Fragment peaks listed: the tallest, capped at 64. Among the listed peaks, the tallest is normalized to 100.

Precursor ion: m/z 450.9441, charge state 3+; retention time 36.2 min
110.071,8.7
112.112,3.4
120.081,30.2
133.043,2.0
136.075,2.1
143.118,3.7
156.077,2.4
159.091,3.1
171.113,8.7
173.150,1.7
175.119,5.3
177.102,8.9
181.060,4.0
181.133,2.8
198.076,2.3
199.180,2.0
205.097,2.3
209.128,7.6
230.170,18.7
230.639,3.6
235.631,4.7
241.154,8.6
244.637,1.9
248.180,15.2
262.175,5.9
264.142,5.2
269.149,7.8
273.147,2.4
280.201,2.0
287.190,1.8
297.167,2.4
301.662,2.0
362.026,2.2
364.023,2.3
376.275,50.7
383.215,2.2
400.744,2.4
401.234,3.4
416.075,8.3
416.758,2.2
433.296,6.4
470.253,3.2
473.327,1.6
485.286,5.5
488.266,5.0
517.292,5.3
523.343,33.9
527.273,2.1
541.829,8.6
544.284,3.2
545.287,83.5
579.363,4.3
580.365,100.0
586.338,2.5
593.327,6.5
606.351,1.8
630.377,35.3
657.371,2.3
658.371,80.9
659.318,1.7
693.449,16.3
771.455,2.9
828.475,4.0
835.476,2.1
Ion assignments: 376.275 (y1 +K[+229.1629]) | 523.343 (y2 +F) | 262.175 (y2^2) | 580.365 (y3 +G) | 693.449 (y4 +I) | 287.190 (b1 +[+229.1629]-G) | 401.234 (b2 +N) | 488.266 (b3 +S) | 545.287 (b4 +G) | 658.371 (b5 +I) | 771.455 (b6 +I) | 828.475 (b7 +G) | 470.253 (b3-H2O) | 527.273 (b4-H2O) | 517.292 (a4) | 630.377 (a5) | 143.118 (internal GI-CO) | 171.113 (internal GI) | 177.102 (internal GF-CO) | 205.097 (internal GF) | 120.081 (immonium F) | 230.170 (intact tag)
Rank 1: [+229.1629]-GNSGIIGFK[+229.1629]
How sure: 99%
Next best: n/a
PTMs: a TMT 6/10/11-plex tag on the N-terminus and a TMT 6/10/11-plex tag on K9 | Monoisotopic mass: 1349.8073 Da | Precursor error: +2.4 ppm | Backbone bonds with an ion: 8 of 8 | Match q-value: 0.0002 | Protein match: Chemotaxis protein CheA (E8L03_05850, A0ABX6ND03) | Position in protein: 257-265

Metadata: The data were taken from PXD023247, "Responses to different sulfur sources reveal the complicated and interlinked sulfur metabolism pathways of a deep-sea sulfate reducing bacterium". The sample was sourced from Oceanidesulfovibrio marinus. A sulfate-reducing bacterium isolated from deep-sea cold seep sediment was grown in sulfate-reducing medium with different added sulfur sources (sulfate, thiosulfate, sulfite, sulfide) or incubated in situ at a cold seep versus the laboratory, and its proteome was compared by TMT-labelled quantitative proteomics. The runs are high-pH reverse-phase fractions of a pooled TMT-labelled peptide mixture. Sample details: run type: fraction series; strain: CS1; material: cells. Digestion enzyme: trypsin. Acquisition: HCD on Q Exactive Plus.